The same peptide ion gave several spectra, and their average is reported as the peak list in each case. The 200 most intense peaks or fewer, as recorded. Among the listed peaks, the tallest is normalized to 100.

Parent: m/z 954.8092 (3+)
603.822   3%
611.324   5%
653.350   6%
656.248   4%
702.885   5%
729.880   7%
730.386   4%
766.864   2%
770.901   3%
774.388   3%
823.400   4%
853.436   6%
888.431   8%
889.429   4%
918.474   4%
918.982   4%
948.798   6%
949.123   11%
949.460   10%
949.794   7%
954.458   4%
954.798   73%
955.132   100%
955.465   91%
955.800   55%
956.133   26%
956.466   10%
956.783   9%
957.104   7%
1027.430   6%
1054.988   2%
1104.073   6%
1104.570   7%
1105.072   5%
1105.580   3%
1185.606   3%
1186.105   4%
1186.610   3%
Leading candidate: EAEYYSQRPPTPLLDTINYPVHMK
Conf.: 0.90
Elemental formula: C130H196N32O39S; Theoretical neutral mass: 2861.4058 Da
Assignments: y5 611.324, b5 656.248, b13++ 766.864, y13++ 770.901, y6 774.388, b14++ 823.400, y7 888.431, y7 isotope 889.429, y16++ 918.474, y16++ isotope 918.982, p-H2O+++ 948.798, p-H2O+++ isotope 949.123, p-H2O+++ 2nd isotope 949.460, p-H2O+++ 3rd isotope 949.794, p+++ 954.798, p+++ isotope 955.132, p+++ 2nd isotope 955.465, p+++ 3rd isotope 955.800, b8 1027.430, y19++ 1104.073, y19++ isotope 1104.570, y19++ 2nd isotope 1105.072, y19++ 3rd isotope 1105.580, y20++ 1185.606, y20++ isotope 1186.105, y20++ 2nd isotope 1186.610

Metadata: Organism of origin: Zea mays. Peptides were fragmented with CID.